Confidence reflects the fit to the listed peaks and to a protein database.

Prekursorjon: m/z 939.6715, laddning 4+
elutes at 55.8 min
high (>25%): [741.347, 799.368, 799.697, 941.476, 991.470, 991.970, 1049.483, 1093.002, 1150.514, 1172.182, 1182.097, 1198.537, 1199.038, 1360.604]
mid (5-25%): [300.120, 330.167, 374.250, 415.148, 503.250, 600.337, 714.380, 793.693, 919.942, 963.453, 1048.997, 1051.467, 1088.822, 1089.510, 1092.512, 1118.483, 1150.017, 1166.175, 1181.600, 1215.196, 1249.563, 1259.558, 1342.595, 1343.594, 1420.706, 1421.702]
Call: IESYLNDHSEATPDSN(deam)GSALGDRFEGYDNPENLK (40%)
Matched peaks:
600.337 → y5
714.380 → y6
1049.483 → y9
741.347 → y12^2+
991.470 → y18^2+
1048.997 → y19^2+
1092.512 → y20^2+
1150.017 → y21^2+
1198.537 → y22^2+
799.368 → y22^3+
330.167 → b3
1259.558 → b11
1360.604 → b12
1166.175 → b32^3+
1342.595 → b12-H2O
1343.594 → b12-NH3
300.120 → internal PDS
415.148 → internal PDSN(deam)
799.697 → y22^3+ M+1
991.970 → y18^2+ M+1
1150.514 → y21^2+ M+1
1199.038 → y22^2+ M+1

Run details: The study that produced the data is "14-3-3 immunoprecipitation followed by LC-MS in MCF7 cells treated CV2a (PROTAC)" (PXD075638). This sample is of Homo sapiens origin. The study tests whether a molecular glue-based PROTAC (CV2a), linking a 14-3-3/ERα stabilizer to a VHL ligand, stabilizes the 14-3-3/ERα complex in cells. MCF7 cells were treated with vehicle (DMSO) or 10 µM CV2a for 6 or 24 h, and endogenous 14-3-3 was immunoprecipitated and its interactors were profiled by label-free LC-MS/MS. Recorded for this sample: strain: MCF7; material: cells; extract: pan-14-3-3 immunoprecipitation. The proteins underwent trypsin digestion. Instrument: Orbitrap Exploris 480; fragmentation: HCD.